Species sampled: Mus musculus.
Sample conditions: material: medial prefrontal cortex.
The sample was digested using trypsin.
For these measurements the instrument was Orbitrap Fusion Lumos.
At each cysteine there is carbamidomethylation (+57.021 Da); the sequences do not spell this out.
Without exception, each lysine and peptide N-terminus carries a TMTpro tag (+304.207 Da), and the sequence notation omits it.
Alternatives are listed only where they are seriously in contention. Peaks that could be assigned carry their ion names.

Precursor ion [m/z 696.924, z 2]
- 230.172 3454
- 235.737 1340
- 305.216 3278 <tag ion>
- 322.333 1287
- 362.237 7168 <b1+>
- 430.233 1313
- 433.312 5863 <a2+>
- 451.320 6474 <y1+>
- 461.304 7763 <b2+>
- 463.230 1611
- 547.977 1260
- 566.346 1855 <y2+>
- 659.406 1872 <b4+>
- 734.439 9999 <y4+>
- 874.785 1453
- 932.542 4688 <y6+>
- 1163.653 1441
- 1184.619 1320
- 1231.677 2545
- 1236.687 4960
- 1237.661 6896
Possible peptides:
- GVPTPADK (98%)
Formula: C50[13C]14H107N11[15N]4O18; Share of listed intensity explained: 63%; Bond coverage: 5 of 7; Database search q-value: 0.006; Protein match: Sodium-dependent serotonin transporter (Slc6a4, Q60857); Residues: 30-37; Organism: Mus musculus; Observed mass: 1391.833 Da; Residues the ladder does not order: P3-T4, P5-A6